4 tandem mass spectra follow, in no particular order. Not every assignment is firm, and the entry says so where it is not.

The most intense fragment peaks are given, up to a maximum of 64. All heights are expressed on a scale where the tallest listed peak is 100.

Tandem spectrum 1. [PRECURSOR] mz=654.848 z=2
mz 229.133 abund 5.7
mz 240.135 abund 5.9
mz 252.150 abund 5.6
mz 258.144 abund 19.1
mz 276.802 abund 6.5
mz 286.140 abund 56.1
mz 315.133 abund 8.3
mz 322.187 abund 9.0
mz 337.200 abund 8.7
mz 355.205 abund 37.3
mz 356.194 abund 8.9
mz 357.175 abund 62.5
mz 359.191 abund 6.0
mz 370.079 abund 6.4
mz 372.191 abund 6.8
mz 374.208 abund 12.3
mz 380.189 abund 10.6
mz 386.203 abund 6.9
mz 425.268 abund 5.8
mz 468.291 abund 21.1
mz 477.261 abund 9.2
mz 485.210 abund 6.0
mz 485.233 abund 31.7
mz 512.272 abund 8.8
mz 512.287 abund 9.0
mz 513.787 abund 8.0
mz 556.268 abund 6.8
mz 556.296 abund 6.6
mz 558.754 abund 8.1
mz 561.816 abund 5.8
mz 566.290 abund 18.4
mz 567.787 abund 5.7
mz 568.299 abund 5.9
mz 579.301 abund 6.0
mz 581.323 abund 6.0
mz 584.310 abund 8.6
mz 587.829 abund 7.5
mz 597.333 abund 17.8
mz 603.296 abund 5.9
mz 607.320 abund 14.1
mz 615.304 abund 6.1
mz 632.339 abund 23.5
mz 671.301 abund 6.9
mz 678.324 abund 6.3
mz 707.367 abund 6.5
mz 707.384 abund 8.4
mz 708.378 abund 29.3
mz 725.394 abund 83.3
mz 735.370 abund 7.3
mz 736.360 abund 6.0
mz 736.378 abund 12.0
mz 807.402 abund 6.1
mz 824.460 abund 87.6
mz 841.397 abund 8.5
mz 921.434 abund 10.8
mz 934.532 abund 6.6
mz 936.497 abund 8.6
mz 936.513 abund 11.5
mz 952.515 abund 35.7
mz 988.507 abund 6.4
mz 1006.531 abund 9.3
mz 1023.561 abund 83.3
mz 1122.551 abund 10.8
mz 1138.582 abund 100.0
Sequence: [Carbamidomethyl]-LDAQVQELHAK
Probability: 0.85
Runners-up: other [0.15]
Interpreted peaks:
mz 229.133 abund 5.7 ?
mz 240.135 abund 5.9 ?
mz 252.150 abund 5.6 ?
mz 258.144 abund 19.1 a(2)
mz 276.802 abund 6.5 ?
mz 286.140 abund 56.1 b(2)
mz 315.133 abund 8.3 ?
mz 322.187 abund 9.0 internal LHA
mz 337.200 abund 8.7 ?
mz 355.205 abund 37.3 y(3)
mz 356.194 abund 8.9 internal QVQ
mz 357.175 abund 62.5 b(3)
mz 359.191 abund 6.0 ?
mz 370.079 abund 6.4 ?
mz 372.191 abund 6.8 ?
mz 374.208 abund 12.3 ?
mz 380.189 abund 10.6 internal ELH
mz 386.203 abund 6.9 ?
mz 425.268 abund 5.8 ?
mz 468.291 abund 21.1 y(4)
mz 477.261 abund 9.2 ?
mz 485.210 abund 6.0 ?
mz 485.233 abund 31.7 b(4)
mz 512.272 abund 8.8 ?
mz 512.287 abund 9.0 y(9)²⁺
mz 513.787 abund 8.0 ?
mz 556.268 abund 6.8 ?
mz 556.296 abund 6.6 ?
mz 558.754 abund 8.1 ?
mz 561.816 abund 5.8 ?
mz 566.290 abund 18.4 b(5)-H2O
mz 567.787 abund 5.7 ?
mz 568.299 abund 5.9 ?
mz 579.301 abund 6.0 ?
mz 581.323 abund 6.0 ?
mz 584.310 abund 8.6 b(5)
mz 587.829 abund 7.5 ?
mz 597.333 abund 17.8 y(5)
mz 603.296 abund 5.9 ?
mz 607.320 abund 14.1 ?
mz 615.304 abund 6.1 ?
mz 632.339 abund 23.5 ?
mz 671.301 abund 6.9 ?
mz 678.324 abund 6.3 ?
mz 707.367 abund 6.5 ?
mz 707.384 abund 8.4 y(6)-H2O
mz 708.378 abund 29.3 y(6)-NH3
mz 725.394 abund 83.3 y(6)
mz 735.370 abund 7.3 ?
mz 736.360 abund 6.0 ?
mz 736.378 abund 12.0 ?
mz 807.402 abund 6.1 ?
mz 824.460 abund 87.6 y(7)
mz 841.397 abund 8.5 b(7)
mz 921.434 abund 10.8 ?
mz 934.532 abund 6.6 ?
mz 936.497 abund 8.6 ?
mz 936.513 abund 11.5 ?
mz 952.515 abund 35.7 y(8)
mz 988.507 abund 6.4 ?
mz 1006.531 abund 9.3 y(9)-NH3
mz 1023.561 abund 83.3 y(9)
mz 1122.551 abund 10.8 ?
mz 1138.582 abund 100.0 y(10)

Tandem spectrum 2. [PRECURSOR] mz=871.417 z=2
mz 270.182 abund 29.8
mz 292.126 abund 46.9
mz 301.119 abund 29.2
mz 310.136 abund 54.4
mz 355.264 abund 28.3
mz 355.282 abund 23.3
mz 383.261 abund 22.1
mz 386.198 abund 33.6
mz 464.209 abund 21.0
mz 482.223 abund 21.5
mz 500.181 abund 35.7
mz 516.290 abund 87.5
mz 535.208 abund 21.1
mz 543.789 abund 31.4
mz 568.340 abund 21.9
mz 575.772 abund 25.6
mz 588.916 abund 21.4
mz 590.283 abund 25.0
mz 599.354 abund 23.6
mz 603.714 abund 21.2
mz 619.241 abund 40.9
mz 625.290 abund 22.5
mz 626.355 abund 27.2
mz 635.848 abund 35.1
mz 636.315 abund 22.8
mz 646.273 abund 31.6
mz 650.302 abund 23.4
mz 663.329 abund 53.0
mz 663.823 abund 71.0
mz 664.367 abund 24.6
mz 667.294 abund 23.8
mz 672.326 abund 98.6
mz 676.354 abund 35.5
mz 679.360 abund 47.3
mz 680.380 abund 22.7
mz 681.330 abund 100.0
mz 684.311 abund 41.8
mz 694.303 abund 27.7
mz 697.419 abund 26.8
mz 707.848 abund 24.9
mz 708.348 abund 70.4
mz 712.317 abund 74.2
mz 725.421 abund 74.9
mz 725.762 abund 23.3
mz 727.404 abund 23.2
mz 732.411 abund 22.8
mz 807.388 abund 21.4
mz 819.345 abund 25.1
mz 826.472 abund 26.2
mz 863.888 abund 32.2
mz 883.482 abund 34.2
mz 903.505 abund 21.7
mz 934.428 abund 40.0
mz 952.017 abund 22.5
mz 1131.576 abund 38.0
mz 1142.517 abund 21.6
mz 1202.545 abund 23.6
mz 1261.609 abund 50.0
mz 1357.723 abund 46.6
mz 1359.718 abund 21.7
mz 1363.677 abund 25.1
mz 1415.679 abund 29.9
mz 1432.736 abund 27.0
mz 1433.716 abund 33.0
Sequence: IVGLDQVTGM[Oxidation]TETAFGS
Probability: 0.99
Termini: one end was not made by the enzyme
Interpreted peaks:
mz 270.182 abund 29.8 b(3)
mz 292.126 abund 46.9 y(3)-H2O
mz 301.119 abund 29.2 ?
mz 310.136 abund 54.4 y(3)
mz 355.264 abund 28.3 ?
mz 355.282 abund 23.3 ?
mz 383.261 abund 22.1 b(4)
mz 386.198 abund 33.6 ?
mz 464.209 abund 21.0 y(5)-H2O
mz 482.223 abund 21.5 y(5)
mz 500.181 abund 35.7 ?
mz 516.290 abund 87.5 ?
mz 535.208 abund 21.1 ?
mz 543.789 abund 31.4 ?
mz 568.340 abund 21.9 ?
mz 575.772 abund 25.6 ?
mz 588.916 abund 21.4 ?
mz 590.283 abund 25.0 ?
mz 599.354 abund 23.6 ?
mz 603.714 abund 21.2 ?
mz 619.241 abund 40.9 ?
mz 625.290 abund 22.5 ?
mz 626.355 abund 27.2 b(6)
mz 635.848 abund 35.1 ?
mz 636.315 abund 22.8 ?
mz 646.273 abund 31.6 ?
mz 650.302 abund 23.4 ?
mz 663.329 abund 53.0 ?
mz 663.823 abund 71.0 ?
mz 664.367 abund 24.6 ?
mz 667.294 abund 23.8 ?
mz 672.326 abund 98.6 ?
mz 676.354 abund 35.5 ?
mz 679.360 abund 47.3 ?
mz 680.380 abund 22.7 ?
mz 681.330 abund 100.0 ?
mz 684.311 abund 41.8 ?
mz 694.303 abund 27.7 y(7)-H2O
mz 697.419 abund 26.8 ?
mz 707.848 abund 24.9 ?
mz 708.348 abund 70.4 ?
mz 712.317 abund 74.2 y(7)
mz 725.421 abund 74.9 b(7)
mz 725.762 abund 23.3 ?
mz 727.404 abund 23.2 ?
mz 732.411 abund 22.8 ?
mz 807.388 abund 21.4 ?
mz 819.345 abund 25.1 ?
mz 826.472 abund 26.2 b(8)
mz 863.888 abund 32.2 ?
mz 883.482 abund 34.2 b(9)
mz 903.505 abund 21.7 ?
mz 934.428 abund 40.0 ?
mz 952.017 abund 22.5 ?
mz 1131.576 abund 38.0 b(11)
mz 1142.517 abund 21.6 ?
mz 1202.545 abund 23.6 ?
mz 1261.609 abund 50.0 ?
mz 1357.723 abund 46.6 ?
mz 1359.718 abund 21.7 ?
mz 1363.677 abund 25.1 ?
mz 1415.679 abund 29.9 b(14)-NH3
mz 1432.736 abund 27.0 ?
mz 1433.716 abund 33.0 ?

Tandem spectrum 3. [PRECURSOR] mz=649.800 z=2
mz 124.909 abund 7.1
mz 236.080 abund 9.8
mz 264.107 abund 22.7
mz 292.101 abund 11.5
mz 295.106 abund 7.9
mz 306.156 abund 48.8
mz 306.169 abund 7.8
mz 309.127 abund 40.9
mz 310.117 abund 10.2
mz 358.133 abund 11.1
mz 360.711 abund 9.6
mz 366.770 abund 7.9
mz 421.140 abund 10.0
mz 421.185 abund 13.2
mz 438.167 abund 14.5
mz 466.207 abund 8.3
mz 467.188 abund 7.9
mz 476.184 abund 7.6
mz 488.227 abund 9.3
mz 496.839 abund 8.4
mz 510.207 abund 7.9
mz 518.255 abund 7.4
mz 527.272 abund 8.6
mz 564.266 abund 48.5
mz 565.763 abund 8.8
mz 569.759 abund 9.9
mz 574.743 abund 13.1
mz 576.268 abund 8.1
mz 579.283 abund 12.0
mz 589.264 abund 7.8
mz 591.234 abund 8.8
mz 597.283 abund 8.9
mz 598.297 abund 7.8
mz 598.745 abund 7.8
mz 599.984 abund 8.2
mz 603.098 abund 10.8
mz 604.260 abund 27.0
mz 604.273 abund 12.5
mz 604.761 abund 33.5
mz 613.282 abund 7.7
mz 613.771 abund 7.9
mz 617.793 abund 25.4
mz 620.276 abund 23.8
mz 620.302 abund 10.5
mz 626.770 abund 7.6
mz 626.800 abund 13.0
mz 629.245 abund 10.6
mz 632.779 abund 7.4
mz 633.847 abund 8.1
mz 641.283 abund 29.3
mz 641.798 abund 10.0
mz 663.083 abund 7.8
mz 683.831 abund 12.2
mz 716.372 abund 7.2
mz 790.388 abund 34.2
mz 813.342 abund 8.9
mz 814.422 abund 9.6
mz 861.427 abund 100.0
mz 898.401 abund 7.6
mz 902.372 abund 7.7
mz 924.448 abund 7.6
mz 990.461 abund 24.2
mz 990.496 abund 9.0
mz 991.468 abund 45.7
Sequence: [Carbamidomethyl]-NHEAQIQDMR
Probability: 0.75
Runners-up: NH[Carbamidomethyl]EAQIQDMR [0.05]; other [0.20]
Positional isomers that this scan does not fully resolve.
Interpreted peaks (best match):
mz 124.909 abund 7.1 ?
mz 236.080 abund 9.8 ?
mz 264.107 abund 22.7 ?
mz 292.101 abund 11.5 b(2)-NH3
mz 295.106 abund 7.9 ?
mz 306.156 abund 48.8 y(2)
mz 306.169 abund 7.8 ?
mz 309.127 abund 40.9 b(2)
mz 310.117 abund 10.2 ?
mz 358.133 abund 11.1 ?
mz 360.711 abund 9.6 ?
mz 366.770 abund 7.9 ?
mz 421.140 abund 10.0 b(3)-NH3
mz 421.185 abund 13.2 y(3)
mz 438.167 abund 14.5 b(3)
mz 466.207 abund 8.3 ?
mz 467.188 abund 7.9 ?
mz 476.184 abund 7.6 ?
mz 488.227 abund 9.3 b(8)-H2O²⁺
mz 496.839 abund 8.4 ?
mz 510.207 abund 7.9 ?
mz 518.255 abund 7.4 ?
mz 527.272 abund 8.6 ?
mz 564.266 abund 48.5 y(9)²⁺
mz 565.763 abund 8.8 ?
mz 569.759 abund 9.9 ?
mz 574.743 abund 13.1 ?
mz 576.268 abund 8.1 ?
mz 579.283 abund 12.0 ?
mz 589.264 abund 7.8 ?
mz 591.234 abund 8.8 ?
mz 597.283 abund 8.9 ?
mz 598.297 abund 7.8 ?
mz 598.745 abund 7.8 ?
mz 599.984 abund 8.2 ?
mz 603.098 abund 10.8 ?
mz 604.260 abund 27.0 ?
mz 604.273 abund 12.5 ?
mz 604.761 abund 33.5 ?
mz 613.282 abund 7.7 ?
mz 613.771 abund 7.9 ?
mz 617.793 abund 25.4 ?
mz 620.276 abund 23.8 ?
mz 620.302 abund 10.5 ?
mz 626.770 abund 7.6 ?
mz 626.800 abund 13.0 ?
mz 629.245 abund 10.6 ?
mz 632.779 abund 7.4 ?
mz 633.847 abund 8.1 ?
mz 641.283 abund 29.3 prec-NH3²⁺
mz 641.798 abund 10.0 ?
mz 663.083 abund 7.8 ?
mz 683.831 abund 12.2 ?
mz 716.372 abund 7.2 ?
mz 790.388 abund 34.2 y(6)
mz 813.342 abund 8.9 ?
mz 814.422 abund 9.6 ?
mz 861.427 abund 100.0 y(7)
mz 898.401 abund 7.6 ?
mz 902.372 abund 7.7 ?
mz 924.448 abund 7.6 ?
mz 990.461 abund 24.2 y(8)
mz 990.496 abund 9.0 ?
mz 991.468 abund 45.7 ?

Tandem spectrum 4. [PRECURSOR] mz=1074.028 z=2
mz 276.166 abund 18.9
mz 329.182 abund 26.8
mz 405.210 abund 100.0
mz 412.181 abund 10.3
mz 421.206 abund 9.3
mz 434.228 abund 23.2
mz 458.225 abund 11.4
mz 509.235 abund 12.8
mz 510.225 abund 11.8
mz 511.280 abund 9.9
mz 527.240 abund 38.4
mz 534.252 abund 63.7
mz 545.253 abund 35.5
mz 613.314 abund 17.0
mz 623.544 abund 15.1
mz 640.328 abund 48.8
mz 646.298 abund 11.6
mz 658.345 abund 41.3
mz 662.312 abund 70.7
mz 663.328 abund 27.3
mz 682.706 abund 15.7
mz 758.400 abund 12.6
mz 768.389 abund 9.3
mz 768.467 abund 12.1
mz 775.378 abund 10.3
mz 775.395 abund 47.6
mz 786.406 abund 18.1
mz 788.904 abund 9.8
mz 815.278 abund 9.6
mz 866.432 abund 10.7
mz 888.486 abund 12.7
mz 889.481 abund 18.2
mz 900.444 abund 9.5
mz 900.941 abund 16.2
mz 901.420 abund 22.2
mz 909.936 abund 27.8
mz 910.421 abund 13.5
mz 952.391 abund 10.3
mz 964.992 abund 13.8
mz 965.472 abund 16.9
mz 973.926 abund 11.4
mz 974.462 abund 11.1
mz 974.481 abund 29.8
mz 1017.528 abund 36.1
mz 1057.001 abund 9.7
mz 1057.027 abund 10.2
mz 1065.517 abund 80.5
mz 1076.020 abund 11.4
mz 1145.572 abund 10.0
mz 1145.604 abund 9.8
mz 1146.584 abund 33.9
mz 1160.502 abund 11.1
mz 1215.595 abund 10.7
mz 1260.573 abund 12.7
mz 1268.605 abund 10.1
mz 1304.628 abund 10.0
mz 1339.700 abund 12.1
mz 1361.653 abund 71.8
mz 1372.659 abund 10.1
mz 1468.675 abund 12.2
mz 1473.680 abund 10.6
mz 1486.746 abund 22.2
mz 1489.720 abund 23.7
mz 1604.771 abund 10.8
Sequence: SLESQLQDTQELLQEETR
Probability: 0.98
Termini: one end was not made by the enzyme
Interpreted peaks:
mz 276.166 abund 18.9 y(2)
mz 329.182 abund 26.8 internal SQL
mz 405.210 abund 100.0 y(3)
mz 412.181 abund 10.3 ?
mz 421.206 abund 9.3 ?
mz 434.228 abund 23.2 ?
mz 458.225 abund 11.4 internal LESQ
mz 509.235 abund 12.8 ?
mz 510.225 abund 11.8 ?
mz 511.280 abund 9.9 ?
mz 527.240 abund 38.4 b(5)-H2O
mz 534.252 abund 63.7 y(4)
mz 545.253 abund 35.5 b(5)
mz 613.314 abund 17.0 ?
mz 623.544 abund 15.1 ?
mz 640.328 abund 48.8 b(6)-H2O
mz 646.298 abund 11.6 ?
mz 658.345 abund 41.3 b(6)
mz 662.312 abund 70.7 y(5)
mz 663.328 abund 27.3 ?
mz 682.706 abund 15.7 ?
mz 758.400 abund 12.6 a(7)
mz 768.389 abund 9.3 b(7)-H2O
mz 768.467 abund 12.1 ?
mz 775.378 abund 10.3 ?
mz 775.395 abund 47.6 y(6)
mz 786.406 abund 18.1 b(7)
mz 788.904 abund 9.8 ?
mz 815.278 abund 9.6 ?
mz 866.432 abund 10.7 ?
mz 888.486 abund 12.7 y(7)
mz 889.481 abund 18.2 ?
mz 900.444 abund 9.5 y(15)-H2O²⁺
mz 900.941 abund 16.2 y(15)-NH3²⁺
mz 901.420 abund 22.2 b(8)
mz 909.936 abund 27.8 ?
mz 910.421 abund 13.5 ?
mz 952.391 abund 10.3 ?
mz 964.992 abund 13.8 ?
mz 965.472 abund 16.9 y(16)-NH3²⁺
mz 973.926 abund 11.4 ?
mz 974.462 abund 11.1 ?
mz 974.481 abund 29.8 ?
mz 1017.528 abund 36.1 y(8)
mz 1057.001 abund 9.7 ?
mz 1057.027 abund 10.2 ?
mz 1065.517 abund 80.5 prec-NH3²⁺
mz 1076.020 abund 11.4 ?
mz 1145.572 abund 10.0 y(9)
mz 1145.604 abund 9.8 ?
mz 1146.584 abund 33.9 ?
mz 1160.502 abund 11.1 ?
mz 1215.595 abund 10.7 ?
mz 1260.573 abund 12.7 ?
mz 1268.605 abund 10.1 ?
mz 1304.628 abund 10.0 ?
mz 1339.700 abund 12.1 ?
mz 1361.653 abund 71.8 y(11)
mz 1372.659 abund 10.1 b(12)
mz 1468.675 abund 12.2 ?
mz 1473.680 abund 10.6 ?
mz 1486.746 abund 22.2 ?
mz 1489.720 abund 23.7 y(12)
mz 1604.771 abund 10.8 ?

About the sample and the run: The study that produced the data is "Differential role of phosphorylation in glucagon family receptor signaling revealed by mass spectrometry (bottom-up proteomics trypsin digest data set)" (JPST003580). The biological material was derived from Homo sapiens. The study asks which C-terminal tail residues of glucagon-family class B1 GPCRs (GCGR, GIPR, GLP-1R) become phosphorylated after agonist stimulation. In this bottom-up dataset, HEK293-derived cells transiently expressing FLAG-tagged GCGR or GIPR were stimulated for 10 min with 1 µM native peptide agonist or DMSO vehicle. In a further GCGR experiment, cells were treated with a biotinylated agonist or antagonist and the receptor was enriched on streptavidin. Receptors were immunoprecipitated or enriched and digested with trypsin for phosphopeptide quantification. Experimental condition: strain: FreeStyle 293-F; material: cells; treatment: glucagon (1-29); dose: 1 µM; time: 10 min. Proteins were subjected to digestion with trypsin.